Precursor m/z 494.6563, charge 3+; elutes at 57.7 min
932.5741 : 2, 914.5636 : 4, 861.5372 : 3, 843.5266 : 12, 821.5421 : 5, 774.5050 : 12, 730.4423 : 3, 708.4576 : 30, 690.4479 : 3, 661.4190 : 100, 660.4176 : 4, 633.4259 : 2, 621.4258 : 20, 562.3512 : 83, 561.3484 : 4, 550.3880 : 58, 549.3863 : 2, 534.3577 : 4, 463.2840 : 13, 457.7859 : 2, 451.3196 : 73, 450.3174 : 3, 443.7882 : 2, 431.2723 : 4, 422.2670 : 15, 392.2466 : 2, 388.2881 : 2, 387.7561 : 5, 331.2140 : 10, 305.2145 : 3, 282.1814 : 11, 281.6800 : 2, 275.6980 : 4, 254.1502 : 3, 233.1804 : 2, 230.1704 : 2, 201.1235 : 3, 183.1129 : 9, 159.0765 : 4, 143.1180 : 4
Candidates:
- (+304.21)-SAVVLSAVK(+304.21) - 99%
Modified residues: a TMTpro tag on the N-terminus and a TMTpro tag on K9 | Theoretical neutral mass: 1480.9474 Da | Mass error: -0.2 ppm | Measured neutral mass: 1480.947 Da | Peptide ends: one end was not made by the enzyme
Peak labels: 159.0765 SA internal, 183.1129 LS-H2O internal, 201.1235 LS internal, 275.6980 y2++, 305.2145 whole tag, 392.2466 b1, 451.3196 y1, 463.2840 b2, 534.3577 a3, 550.3880 y2, 562.3512 b3, 621.4258 y3, 633.4259 a4, 661.4190 b4, 690.4479 y4-H2O, 708.4576 y4, 774.5050 b5, 821.5421 y5, 843.5266 b6-H2O, 861.5372 b6, 914.5636 b7-H2O, 932.5741 b7

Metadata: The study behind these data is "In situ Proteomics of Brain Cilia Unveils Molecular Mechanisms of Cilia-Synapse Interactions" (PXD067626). The specimen is from Mus musculus. Proteins were digested with trypsin. Precursors were fragmented using HCD.